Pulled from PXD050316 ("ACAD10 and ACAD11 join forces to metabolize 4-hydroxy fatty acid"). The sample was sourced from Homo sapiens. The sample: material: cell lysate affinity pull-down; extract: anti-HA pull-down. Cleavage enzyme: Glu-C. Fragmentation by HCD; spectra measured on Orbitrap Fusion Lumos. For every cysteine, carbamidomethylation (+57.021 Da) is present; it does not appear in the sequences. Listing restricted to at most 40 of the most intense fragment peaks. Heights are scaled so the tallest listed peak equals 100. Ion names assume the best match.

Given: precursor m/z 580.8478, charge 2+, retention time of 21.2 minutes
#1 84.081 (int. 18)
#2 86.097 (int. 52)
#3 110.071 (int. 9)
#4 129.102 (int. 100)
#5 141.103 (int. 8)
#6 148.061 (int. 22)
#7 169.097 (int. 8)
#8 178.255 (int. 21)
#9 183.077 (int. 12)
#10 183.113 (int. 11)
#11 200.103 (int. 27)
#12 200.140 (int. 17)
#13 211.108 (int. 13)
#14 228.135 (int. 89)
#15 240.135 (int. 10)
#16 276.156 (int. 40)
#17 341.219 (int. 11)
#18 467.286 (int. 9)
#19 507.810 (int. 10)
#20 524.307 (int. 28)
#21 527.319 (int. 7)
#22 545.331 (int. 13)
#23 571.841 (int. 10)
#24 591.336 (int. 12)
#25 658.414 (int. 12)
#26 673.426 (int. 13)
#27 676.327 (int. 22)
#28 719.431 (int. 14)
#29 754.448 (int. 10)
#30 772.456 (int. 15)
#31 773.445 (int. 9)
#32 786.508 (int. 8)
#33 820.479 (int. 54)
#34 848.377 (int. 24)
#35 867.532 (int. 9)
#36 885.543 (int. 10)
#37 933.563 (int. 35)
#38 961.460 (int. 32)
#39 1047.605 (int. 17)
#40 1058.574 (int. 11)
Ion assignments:
ion	m/z
y1 +E	148.061
y2 +K	276.156
y5 +TTI	591.336
y6 +K	719.431
y7 +T	820.479
y8 +I	933.563
y8++	467.286
y9 +N	1047.605
y9++	524.307
b2 +IN	228.135
b3 +I	341.219
b7	772.456
b8 +I	885.543
b2-NH3	211.108
b7-H2O	754.448
b8-H2O	867.532
a2	200.140
precursor-H2O++	571.841
imm(K-NH3)	84.081
imm(L/I)	86.097
Rank 1: INITKTTIKE
Probability correct: 99%
Could also be: n/a
Modifications: none
Chemical formula: C51H93N13O17
Calculated mass: 1159.6812 Da
Error: -0.2 ppm
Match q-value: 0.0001
From protein: Desmoplakin (DSP, P15924)
Residues: 1214-1223
Organism: Homo sapiens
Neutral mass: 1159.681 Da